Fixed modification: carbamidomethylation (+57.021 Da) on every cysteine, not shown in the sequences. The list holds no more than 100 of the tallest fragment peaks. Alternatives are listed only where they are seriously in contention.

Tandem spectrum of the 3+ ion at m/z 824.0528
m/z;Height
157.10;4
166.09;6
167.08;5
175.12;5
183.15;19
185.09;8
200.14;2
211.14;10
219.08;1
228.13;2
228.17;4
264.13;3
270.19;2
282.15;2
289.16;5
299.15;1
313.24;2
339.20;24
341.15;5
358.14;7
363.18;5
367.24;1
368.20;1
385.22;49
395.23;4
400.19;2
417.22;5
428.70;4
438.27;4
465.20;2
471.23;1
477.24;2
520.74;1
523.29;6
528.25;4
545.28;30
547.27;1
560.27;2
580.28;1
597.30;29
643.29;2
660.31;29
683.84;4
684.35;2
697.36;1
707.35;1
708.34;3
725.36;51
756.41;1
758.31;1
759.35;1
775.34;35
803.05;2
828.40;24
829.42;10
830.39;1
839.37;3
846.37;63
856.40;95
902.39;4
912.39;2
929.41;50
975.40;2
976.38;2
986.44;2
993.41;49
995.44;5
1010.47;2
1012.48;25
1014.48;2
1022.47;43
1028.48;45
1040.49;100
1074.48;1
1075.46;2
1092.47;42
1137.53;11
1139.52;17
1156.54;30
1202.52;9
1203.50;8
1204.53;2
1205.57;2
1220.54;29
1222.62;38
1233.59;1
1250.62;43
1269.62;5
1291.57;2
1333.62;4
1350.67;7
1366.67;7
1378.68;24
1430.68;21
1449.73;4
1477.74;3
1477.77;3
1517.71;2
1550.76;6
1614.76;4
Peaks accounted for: y1 +R 175.12 | y2 +N 289.16 | y3 +Q 417.22 | y4 +Q 545.28 | y5 +D 660.31 | y6 +D 775.34 | y7 +A 846.37 | y8 +M[Oxidation] 993.41 | y9 +V 1092.47 | y10 +Q 1220.54 | y11 +I 1333.62 | y12 +P 1430.68 | y13 +S 1517.71 | y13 2+ 759.35 | y14 +P 1614.76 | b2 +RL 270.19 | b3 +D 385.22 | b5 +PD 597.30 | b5 2+ 299.15 | b6 +Q 725.36 | b6 2+ 363.18 | b7 +M 856.40 | b7 2+ 428.70 | b9 +PS 1040.49 | b9 2+ 520.74 | b10 +P 1137.53 | b11 +I 1250.62 | b12 +Q 1378.68 | b13 +V 1477.74 | y3-NH3 400.19 | y4-NH3 528.25 | y6-NH3 758.31 | y8-CH4SO 929.41 | y8-H2O 975.40 | y8-NH3 976.38 | y9-CH4SO 1028.48 | y10-CH4SO 1156.54 | y10-H2O 1202.52 | y10-NH3 1203.50 | y11-CH4SO 1269.62 | y12-CH4SO 1366.67 | y14-CH4SO 1550.76 | y17-NH3 2+ 986.44 | b5-NH3 580.28 | b6-H2O 707.35 | b6-NH3 708.34 | b7-NH3 839.37 | b9-H2O 1022.47 | b10-H2O 2+ 560.27 | b11-NH3 1233.59 | b20-H2O 2+ 1139.52 | a6 697.36 | a7 828.40 | a9 1012.48 | a11 1222.62 | int PS-CO 157.10 | int PS-H2O 167.08 | int PI-CO 183.15 | int PS 185.09 | int QV-CO 200.14 | int PI 211.14 | int M[Oxidation]A 219.08 | int QV 228.13 | int PSP-H2O 264.13 | int PSP 282.15 | int PIQ 339.20 | int PDQ 341.15 | int PSPI 395.23 | int PIQV 438.27 | int PSPIQ 523.29
Putative peptide: RLDPDQMPSPIQVM[Oxidation]ADDQQNR, confident, 99%
Mods: oxidation on M14
Theoretical neutral mass: 2469.1377 Da
Cleavages seen: 18 of 20
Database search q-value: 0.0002
Neutral mass: 2469.137 Da
Stretches of unproven order: R1-L2, P4-D5

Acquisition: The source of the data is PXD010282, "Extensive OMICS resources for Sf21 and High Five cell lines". Species listed for the study: Spodoptera frugiperda and Trichoplusia ni. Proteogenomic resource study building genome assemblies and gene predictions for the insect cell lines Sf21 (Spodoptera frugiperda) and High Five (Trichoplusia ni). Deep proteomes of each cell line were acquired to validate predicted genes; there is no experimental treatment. Conditions of this sample: strain: High Five; material: cells; extract: tryptic peptides, high pH reversed-phase prefractionated; method: MaxQuant Andromeda peak list, HCD FTMS. Proteins were subjected to digestion with trypsin. Note that fragments of known charge are reported as if singly charged.